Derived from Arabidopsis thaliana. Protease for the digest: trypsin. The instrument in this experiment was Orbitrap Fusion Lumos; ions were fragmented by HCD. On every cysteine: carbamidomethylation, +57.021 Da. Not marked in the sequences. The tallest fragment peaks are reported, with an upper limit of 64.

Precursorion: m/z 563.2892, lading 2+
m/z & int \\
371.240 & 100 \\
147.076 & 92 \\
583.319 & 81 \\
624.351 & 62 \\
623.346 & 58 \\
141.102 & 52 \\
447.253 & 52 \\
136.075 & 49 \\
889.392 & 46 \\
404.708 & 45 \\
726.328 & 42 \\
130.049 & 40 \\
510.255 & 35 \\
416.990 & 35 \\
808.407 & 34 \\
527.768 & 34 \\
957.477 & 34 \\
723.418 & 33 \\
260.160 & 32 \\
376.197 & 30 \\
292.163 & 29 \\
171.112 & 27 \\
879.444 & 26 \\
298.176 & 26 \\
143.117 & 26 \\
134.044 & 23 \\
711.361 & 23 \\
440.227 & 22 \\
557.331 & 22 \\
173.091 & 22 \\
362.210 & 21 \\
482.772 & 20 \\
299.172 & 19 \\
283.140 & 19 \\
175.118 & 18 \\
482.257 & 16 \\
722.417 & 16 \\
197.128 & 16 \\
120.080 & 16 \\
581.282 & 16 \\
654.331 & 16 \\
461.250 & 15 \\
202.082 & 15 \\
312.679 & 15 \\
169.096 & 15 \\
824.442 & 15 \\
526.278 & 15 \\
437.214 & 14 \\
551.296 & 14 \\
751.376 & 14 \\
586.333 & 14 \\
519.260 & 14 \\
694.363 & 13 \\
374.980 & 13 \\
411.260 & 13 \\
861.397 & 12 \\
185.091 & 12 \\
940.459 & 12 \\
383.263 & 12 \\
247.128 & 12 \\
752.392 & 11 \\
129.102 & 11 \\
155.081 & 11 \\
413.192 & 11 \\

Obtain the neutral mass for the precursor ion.
It comes to 1124.564 Da, via (m/z − 1.00728) × 2.

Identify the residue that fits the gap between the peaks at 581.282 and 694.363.
The match is leucine or isoleucine (L/I): gap 113.081, residue mass 113.084.

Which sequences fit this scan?
APGFAHLQGLD (0.98)

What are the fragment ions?
141.10: a(2) | 527.77: y(10)^2 | 957.48: y(9) | 879.44: b(9) | 134.04: y(1) | 440.23: b(9)^2 | 120.08: imm. F | 581.28: b(6) | 169.10: b(2) | 519.26: y(10)-NH3^2 | 694.36: b(7) | 940.46: y(9)-NH3 | 247.13: y(2)

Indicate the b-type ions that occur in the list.
b2, b6, b7 and b9.

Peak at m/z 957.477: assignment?
The signal at m/z 957.477 is annotated y(9): the last 9 residues (GFAHLQGLD), charge 1+.

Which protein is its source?
NADH dehydrogenase [ubiquinone] iron-sulfur protein 2 (NAD7, P93306), residues 357 to 367; the same sequence is also encoded elsewhere (other genes: 1).